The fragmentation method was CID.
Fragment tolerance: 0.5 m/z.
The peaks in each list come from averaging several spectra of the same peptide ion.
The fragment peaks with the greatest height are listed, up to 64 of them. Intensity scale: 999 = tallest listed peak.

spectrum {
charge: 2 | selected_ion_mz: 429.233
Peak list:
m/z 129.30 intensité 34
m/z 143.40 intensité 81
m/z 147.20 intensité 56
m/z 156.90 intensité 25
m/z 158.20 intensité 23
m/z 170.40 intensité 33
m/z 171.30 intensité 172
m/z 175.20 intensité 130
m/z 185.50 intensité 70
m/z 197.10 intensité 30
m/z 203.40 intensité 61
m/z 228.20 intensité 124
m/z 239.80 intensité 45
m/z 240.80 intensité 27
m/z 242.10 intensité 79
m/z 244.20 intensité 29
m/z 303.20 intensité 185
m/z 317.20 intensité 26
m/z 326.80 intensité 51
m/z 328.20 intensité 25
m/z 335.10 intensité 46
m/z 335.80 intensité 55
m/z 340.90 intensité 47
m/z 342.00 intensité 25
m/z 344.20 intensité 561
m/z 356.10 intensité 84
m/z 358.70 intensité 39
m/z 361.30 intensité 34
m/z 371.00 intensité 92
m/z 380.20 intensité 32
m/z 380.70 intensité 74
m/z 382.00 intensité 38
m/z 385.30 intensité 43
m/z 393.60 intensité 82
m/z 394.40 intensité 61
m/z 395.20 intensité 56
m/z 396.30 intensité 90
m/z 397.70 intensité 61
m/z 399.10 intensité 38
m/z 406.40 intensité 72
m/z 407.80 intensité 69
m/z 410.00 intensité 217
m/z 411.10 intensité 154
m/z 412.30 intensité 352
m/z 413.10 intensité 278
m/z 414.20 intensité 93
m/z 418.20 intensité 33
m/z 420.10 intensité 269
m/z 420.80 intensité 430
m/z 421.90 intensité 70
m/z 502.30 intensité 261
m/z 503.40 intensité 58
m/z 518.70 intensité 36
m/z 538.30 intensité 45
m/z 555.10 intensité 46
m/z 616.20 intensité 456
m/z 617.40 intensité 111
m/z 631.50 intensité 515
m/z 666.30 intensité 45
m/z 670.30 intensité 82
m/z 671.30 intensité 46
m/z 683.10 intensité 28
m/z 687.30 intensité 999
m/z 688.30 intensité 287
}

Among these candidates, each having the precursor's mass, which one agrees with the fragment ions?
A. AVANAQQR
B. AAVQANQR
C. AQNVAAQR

Option: A; peptide: AVANAQQR.

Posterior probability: 0.99
Annotated peaks: b2 = 171.30; y1 = 175.20; b3 = 242.10; y2 = 303.20; y6 2+ = 344.20; b4 = 356.10; parent-H2O 2+ = 420.10; y4 = 502.30; y4 isotope = 503.40; b6-NH3 = 538.30; y5 = 616.20; b7-NH3 = 666.30; y6-NH3 = 670.30; y6-NH3 isotope = 671.30; y6 = 687.30; y6 isotope = 688.30